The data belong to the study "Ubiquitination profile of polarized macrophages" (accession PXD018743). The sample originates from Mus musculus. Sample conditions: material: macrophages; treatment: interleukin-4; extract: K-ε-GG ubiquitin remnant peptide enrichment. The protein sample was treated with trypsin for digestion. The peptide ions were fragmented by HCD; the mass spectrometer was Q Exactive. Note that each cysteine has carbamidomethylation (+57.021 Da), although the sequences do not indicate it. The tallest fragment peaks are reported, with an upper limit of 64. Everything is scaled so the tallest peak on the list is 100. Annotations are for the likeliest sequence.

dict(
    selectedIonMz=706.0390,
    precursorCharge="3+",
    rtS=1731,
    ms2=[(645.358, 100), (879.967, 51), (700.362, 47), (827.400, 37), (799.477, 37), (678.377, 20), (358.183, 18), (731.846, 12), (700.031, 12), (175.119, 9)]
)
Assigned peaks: 175.119 = y1 +R | 799.477 = y6 | 645.358 = y10++ | 879.967 = y15++ | 358.183 = b3 +SNR | 827.400 = b8 | 700.031 = precursor-H2O+++ | 700.362 = precursor-NH3+++
Possible sequences:
  SNRPVSADGNYRPLAK(+114.04)TR | toss-up